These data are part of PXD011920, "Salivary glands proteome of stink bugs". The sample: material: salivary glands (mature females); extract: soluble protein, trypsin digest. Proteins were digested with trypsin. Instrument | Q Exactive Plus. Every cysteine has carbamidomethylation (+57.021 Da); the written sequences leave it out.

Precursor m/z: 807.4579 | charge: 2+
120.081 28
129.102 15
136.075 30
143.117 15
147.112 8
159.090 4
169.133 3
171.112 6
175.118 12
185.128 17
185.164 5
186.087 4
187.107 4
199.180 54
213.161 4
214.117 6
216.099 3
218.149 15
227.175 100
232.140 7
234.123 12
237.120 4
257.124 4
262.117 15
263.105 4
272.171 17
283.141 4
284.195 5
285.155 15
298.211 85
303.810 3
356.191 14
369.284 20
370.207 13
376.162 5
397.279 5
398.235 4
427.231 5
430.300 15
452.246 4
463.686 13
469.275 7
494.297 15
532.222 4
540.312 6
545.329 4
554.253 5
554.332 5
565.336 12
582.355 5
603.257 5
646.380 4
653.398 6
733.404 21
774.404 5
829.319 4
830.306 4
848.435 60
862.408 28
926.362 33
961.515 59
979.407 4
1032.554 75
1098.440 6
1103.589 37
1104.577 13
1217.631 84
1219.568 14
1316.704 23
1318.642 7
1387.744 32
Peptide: ILAVNAALDSTDLVAK (almost certain)
Modifications: none
Formula: C71H124N18O24
Calculated mass: 1612.9036 Da
Matched intensity: 73%
Cleavages seen: 13 of 15
Peak labels:
147.112: y1
218.149: y2
430.300: y4
545.329: y5
646.380: y6
733.404: y7
848.435: y8
961.515: y9
1032.554: y10
1103.589: y11
1217.631: y12
1316.704: y13
1387.744: y14
227.175: b2
298.211: b3
397.279: b4
582.355: b6
653.398: b7
129.102: y1-H2O
494.297: b5-NH3
565.336: b6-NH3
199.180: a2
369.284: a4
143.117: internal-AV-CO
171.112: internal-AV
185.128: internal-LA
185.164: internal-LV-CO
186.087: internal-NA
213.161: internal-LV
214.117: internal-VN
257.124: internal-NAA
284.195: internal-LAV
285.155: internal-AVN
356.191: internal-AVNA
370.207: internal-NAAL
398.235: internal-LAVN